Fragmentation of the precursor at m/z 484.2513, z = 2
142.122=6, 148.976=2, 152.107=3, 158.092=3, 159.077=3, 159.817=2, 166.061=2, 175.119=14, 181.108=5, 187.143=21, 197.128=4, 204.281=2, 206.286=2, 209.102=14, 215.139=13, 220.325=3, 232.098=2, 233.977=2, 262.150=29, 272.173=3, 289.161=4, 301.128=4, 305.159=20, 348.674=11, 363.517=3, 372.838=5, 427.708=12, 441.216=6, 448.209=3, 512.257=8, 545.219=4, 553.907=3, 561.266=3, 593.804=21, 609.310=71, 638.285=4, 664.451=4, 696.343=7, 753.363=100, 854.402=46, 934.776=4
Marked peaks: 175.119 [y1 +R], 441.216 [y3 +HE], 512.257 [y4 +A], 609.310 [y5 +P], 305.159 [y5^2], 696.343 [y6 +S], 348.674 [y6^2], 753.363 [y7 +G], 854.402 [y8 +T], 427.708 [y8^2], 215.139 [b2 +LT], 158.092 [y1-NH3], 197.128 [b2-H2O], 187.143 [a2], 159.077 [int. TG], 181.108 [int. AH-CO], 209.102 [int. AH]
First choice: LTGSPAHER
Probability: 0.99
Calculated mass: 966.4883 Da
Error: -0.3 ppm
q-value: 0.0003

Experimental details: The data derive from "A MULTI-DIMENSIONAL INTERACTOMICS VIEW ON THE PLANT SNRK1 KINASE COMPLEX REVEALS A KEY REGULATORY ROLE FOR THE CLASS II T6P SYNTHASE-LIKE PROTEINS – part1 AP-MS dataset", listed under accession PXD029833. The sample was obtained from Arabidopsis thaliana. Enzymatic digestion was performed using trypsin.